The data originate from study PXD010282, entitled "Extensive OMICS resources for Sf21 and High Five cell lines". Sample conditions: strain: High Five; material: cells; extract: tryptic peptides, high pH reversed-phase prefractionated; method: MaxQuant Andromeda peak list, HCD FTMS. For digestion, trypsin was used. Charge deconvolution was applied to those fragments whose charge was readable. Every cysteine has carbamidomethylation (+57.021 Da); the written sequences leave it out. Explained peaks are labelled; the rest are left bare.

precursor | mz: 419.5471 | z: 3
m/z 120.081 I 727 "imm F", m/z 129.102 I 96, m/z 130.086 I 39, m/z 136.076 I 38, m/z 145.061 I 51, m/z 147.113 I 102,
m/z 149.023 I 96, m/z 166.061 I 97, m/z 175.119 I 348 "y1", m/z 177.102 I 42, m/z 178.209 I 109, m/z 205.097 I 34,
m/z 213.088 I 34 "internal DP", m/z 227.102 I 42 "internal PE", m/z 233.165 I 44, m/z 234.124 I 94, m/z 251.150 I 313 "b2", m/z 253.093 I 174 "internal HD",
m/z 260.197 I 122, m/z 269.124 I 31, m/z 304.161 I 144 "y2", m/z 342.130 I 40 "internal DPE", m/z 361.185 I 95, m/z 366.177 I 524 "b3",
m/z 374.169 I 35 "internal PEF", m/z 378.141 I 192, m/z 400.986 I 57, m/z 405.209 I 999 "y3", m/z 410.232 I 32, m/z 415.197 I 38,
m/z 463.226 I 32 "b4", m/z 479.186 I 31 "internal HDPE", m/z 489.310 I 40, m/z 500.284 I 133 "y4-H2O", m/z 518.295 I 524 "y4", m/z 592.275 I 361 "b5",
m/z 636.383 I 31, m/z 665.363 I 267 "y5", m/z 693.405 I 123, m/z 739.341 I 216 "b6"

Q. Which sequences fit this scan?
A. IHDPEFLTER
Match confidence: high, 99%
Other possibilities: none close